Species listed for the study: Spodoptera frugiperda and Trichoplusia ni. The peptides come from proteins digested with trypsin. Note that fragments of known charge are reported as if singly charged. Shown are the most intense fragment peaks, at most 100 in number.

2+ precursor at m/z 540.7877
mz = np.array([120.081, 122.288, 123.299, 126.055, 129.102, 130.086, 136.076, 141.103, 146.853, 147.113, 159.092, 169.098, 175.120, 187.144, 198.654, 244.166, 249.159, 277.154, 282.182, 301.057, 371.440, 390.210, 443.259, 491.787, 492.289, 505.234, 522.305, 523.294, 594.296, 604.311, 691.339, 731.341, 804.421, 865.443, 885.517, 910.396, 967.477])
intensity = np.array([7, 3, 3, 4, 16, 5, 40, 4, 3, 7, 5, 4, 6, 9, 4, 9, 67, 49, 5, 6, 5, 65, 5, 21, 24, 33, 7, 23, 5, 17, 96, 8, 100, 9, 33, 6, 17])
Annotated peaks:
| m/z | ion |
|---|---|
| 175.120 | y1 +R |
| 390.210 | y4 +SGA |
| 505.234 | y5 +N(deam) |
| 604.311 | y6 +V |
| 691.339 | y7 +S |
| 804.421 | y8 +I |
| 967.477 | y9 +Y |
| 277.154 | b2 +IY |
| 249.159 | a2 |
| 136.076 | immonium Y |
Top hit: IYISVN(deam)SGAR - 0.99
Chemical formula: C47H77N13O16 | Calculated monoisotopic mass: 1079.5611 Da | Matched intensity: 67% | Bond coverage: 7 of 9 | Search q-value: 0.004 | Organism: Trichoplusia ni